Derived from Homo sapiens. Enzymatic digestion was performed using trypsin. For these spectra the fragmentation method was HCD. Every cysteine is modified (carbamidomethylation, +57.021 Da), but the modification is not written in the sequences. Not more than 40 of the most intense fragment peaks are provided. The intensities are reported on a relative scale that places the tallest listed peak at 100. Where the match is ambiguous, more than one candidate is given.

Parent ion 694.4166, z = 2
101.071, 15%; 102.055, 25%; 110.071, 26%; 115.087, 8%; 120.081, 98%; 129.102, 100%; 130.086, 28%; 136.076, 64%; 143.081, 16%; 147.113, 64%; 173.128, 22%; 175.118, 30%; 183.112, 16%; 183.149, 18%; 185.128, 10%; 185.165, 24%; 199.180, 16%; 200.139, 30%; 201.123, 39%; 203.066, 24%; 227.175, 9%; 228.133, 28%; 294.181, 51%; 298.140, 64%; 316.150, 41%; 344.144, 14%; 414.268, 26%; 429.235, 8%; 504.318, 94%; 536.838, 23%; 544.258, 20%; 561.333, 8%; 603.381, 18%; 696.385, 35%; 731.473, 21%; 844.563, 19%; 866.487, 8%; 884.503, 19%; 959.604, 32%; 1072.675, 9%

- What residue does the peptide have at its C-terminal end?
  It is lysine (K).

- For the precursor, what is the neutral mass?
  Mass (neutral) 1386.819 Da, computed as (m/z − 1.00728) × 2.

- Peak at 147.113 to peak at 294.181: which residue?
  Here the gap is 147.068, a match for phenylalanine (F) with its residue mass of 147.068.

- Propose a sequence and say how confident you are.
  DSILDIKVPIFK
Confidence in the match: secure, 99%

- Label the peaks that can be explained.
  147.113 = y1 +K, 294.181 = y2 +F, 504.318 = y4 +PI, 603.381 = y5 +V, 731.473 = y6 +K, 844.563 = y7 +I, 959.604 = y8 +D, 1072.675 = y9 +L, 536.838 = y9++, 203.066 = b2 +DS, 316.150 = b3 +I, 429.235 = b4 +L, 544.258 = b5 +D, 884.503 = b8 +IKV, 129.102 = y1-H2O, 130.086 = y1-NH3, 414.268 = y7-NH3++, 298.140 = b3-H2O, 866.487 = b8-H2O, 173.128 = internal SI-CO, 183.112 = internal SI-H2O, 199.180 = internal IL-CO, 201.123 = internal SI, 227.175 = internal IL, 120.081 = immonium F

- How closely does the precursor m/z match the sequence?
  By calculation the m/z is 694.4134, which means an error of +4.6 ppm.

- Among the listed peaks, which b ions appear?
  b2, b3, b4, b5 and b8.

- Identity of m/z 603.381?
  mz=603.381; ion=y5; description=the last 5 residues (VPIFK), charge 1+